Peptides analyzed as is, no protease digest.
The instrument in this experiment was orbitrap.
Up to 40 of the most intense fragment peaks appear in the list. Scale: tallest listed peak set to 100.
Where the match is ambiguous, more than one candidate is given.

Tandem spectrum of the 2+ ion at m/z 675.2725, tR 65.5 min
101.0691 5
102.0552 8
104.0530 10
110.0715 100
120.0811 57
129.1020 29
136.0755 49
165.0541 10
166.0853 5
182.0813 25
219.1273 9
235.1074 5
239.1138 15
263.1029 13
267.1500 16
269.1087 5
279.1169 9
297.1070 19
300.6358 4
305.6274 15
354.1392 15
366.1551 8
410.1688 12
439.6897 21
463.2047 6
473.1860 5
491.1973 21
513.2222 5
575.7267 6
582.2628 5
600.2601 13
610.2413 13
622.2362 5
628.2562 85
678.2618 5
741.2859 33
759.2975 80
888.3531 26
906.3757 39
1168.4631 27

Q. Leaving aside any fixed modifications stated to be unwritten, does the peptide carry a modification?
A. Modifications to report: none.

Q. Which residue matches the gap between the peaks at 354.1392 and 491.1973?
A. The gap comes to 137.0581. The residue that fits is histidine (H), residue mass 137.0589.

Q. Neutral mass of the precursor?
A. 1348.530 Da, found by subtracting 1.00728 from the m/z and multiplying the difference by 2.

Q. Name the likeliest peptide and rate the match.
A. HTDHHMFFDY
Estimated confidence: 99%

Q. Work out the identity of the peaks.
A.
  104.0530 imm M
  110.0715 imm H
  120.0811 imm F
  136.0755 imm Y
  182.0813 y1
  235.1074 internal FD-CO
  239.1138 b2
  263.1029 internal FD
  269.1087 internal HM
  279.1169 internal MF
  297.1070 y2
  305.6274 b5-H2O++
  354.1392 b3
  410.1688 internal FFD
  463.2047 a4
  473.1860 b4-H2O
  491.1973 b4
  575.7267 b9-H2O++
  600.2601 a5
  610.2413 b5-H2O
  628.2562 b5
  741.2859 b6-H2O
  759.2975 b6
  888.3531 b7-H2O
  906.3757 b7
  1168.4631 b9

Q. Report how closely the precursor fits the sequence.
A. The m/z should be 675.2720 in theory, so the error is +0.7 ppm.

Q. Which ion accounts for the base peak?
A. The m/z 110.0715 peak is imm H, meaning the immonium ion of histidine.

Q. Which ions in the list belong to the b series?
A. b2, b3, b4, b5, b6, b7 and b9.

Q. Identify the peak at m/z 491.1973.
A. The signal at m/z 491.1973 corresponds to b4, namely the first 4 residues (HTDH), charge 1+.